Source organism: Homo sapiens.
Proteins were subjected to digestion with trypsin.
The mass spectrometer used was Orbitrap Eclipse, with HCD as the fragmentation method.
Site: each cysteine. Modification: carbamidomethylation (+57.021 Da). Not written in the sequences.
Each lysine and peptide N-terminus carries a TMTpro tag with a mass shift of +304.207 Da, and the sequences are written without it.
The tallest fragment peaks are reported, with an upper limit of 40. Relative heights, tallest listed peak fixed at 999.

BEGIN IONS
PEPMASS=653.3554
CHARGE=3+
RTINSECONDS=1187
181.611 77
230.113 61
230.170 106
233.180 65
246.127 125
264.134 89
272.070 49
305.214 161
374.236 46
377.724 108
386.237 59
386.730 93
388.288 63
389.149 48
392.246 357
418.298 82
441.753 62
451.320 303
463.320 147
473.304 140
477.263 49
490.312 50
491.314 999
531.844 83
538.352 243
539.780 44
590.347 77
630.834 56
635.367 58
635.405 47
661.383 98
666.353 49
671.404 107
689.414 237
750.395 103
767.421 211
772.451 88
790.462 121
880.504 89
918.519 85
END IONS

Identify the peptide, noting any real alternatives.
SVPTTQCLDNSK
Estimated confidence: 99%

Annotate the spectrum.
* 451.320 = y1
* 538.352 = y2
* 767.421 = y4
* 880.504 = y5
* 392.246 = b1
* 491.314 = b2
* 689.414 = b4
* 790.462 = b5
* 918.519 = b6
* 635.367 = y3-NH3
* 750.395 = y4-NH3
* 473.304 = b2-H2O
* 671.404 = b4-H2O
* 772.451 = b5-H2O
* 463.320 = a2
* 230.113 = internal-TQ
* 389.149 = internal-CLD
* 305.214 = whole tag